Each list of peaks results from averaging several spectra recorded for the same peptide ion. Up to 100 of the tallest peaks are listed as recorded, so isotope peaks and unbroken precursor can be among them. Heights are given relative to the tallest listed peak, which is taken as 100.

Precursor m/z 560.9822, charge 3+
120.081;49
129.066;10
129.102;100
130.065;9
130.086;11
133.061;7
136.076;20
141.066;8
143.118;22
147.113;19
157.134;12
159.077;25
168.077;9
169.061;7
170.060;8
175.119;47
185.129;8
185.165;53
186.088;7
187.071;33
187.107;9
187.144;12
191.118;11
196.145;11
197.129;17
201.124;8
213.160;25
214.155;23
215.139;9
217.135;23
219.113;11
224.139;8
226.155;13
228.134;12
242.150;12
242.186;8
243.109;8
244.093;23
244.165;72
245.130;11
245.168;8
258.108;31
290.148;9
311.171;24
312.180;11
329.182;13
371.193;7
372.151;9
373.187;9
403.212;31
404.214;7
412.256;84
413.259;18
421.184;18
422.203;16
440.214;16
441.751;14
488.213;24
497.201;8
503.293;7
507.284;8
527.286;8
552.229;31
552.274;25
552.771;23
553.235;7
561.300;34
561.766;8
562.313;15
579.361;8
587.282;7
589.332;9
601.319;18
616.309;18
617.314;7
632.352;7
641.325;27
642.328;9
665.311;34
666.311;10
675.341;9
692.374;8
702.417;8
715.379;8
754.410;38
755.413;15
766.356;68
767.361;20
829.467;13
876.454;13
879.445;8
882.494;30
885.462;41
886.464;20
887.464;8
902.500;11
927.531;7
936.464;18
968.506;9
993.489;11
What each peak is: y1 +K 147.113, y2 +P 244.165, y4 +PA 412.256, y5 +D 527.286, y6 +N 641.325, y7 +L 754.410, y9 +DV 968.506, b2 +VL 213.160, b8 927.531, y1-18 129.102, y1-17 130.086, y2-18 226.155, a2 185.165, internal PFQ 373.187, internal LNDP 440.214, internal PFQD 488.213, internal PFQDV 587.282, imm F 120.081, y2 isotope 245.168, y4 isotope 413.259, y6 isotope 642.328, y7 isotope 755.413
Rank 1: VLKPFQDVLNDPAPK - 0.99
Modified residues: none
Molecular formula: C78H125N19O22
Cleavages seen: 8 of 14
Stretches of unproven order: V1-L2, K3-Q6, D7-V8, P12-A13

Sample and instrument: Species sampled: Escherichia coli. Fragmentation was done with HCD.